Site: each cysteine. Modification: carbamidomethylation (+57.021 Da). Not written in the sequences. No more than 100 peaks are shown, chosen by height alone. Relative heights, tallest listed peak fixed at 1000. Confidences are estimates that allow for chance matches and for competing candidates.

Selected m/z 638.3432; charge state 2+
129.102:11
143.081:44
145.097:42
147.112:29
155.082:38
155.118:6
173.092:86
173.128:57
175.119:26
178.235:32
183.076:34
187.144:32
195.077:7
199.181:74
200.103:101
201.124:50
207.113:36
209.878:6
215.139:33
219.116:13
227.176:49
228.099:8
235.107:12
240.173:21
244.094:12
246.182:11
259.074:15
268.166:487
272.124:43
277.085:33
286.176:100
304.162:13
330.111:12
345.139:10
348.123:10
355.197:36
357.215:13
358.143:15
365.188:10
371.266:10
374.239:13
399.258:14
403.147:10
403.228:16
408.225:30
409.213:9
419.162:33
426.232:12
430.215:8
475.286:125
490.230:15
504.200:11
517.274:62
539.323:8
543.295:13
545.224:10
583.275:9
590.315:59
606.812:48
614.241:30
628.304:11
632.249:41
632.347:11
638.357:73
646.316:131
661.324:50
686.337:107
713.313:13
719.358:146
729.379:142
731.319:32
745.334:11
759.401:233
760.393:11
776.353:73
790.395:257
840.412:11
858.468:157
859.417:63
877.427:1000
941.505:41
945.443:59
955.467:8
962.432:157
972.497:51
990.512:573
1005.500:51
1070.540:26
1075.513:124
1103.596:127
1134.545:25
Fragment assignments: 147.112 = y1 +K, 246.182 = y2 +V, 374.239 = y3 +Q, 475.286 = y4 +T, 590.315 = y5 +D, 719.358 = y6 +E, 790.395 = y7 +A, 877.427 = y8 +S, 990.512 = y9 +L, 1103.596 = y10 +I, 173.092 = b2 +AT, 286.176 = b3 +I, 399.258 = b4 +L, 129.102 = y1-H2O, 357.215 = y3-NH3, 859.417 = y8-H2O, 430.215 = y8-H2O++, 972.497 = y9-H2O, 543.295 = y10-H2O++, 155.082 = b2-H2O, 268.166 = b3-H2O, 539.323 = b6-H2O, 145.097 = a2, 371.266 = a4, 173.128 = internal LS-CO, 187.144 = internal TI-CO, 199.181 = internal IL-CO, 201.124 = internal LS, 215.139 = internal TI, 227.176 = internal IL, 345.139 = internal DTQ, 403.147 = internal SAED
Peptide call: ATILSAEDTQVK
P(correct): 0.99
Alternatives: nothing close
Chemical formula: C54H94N14O21
Monoisotopic mass: 1274.6718 Da
Precursor error: +0.0 ppm
Explained intensity: 60%
Organism: Trichoplusia ni
Measured neutral mass: 1274.672 Da
Order not fixed by the main ion series: A1-T2

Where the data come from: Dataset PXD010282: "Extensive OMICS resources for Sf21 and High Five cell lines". Organisms in this study: Spodoptera frugiperda and Trichoplusia ni. Sample details: strain: High Five; material: cells; extract: tryptic peptides, high pH reversed-phase prefractionated; method: MaxQuant Andromeda peak list, HCD FTMS. Proteins were subjected to digestion with trypsin. Charge deconvolution was applied to those fragments whose charge was readable.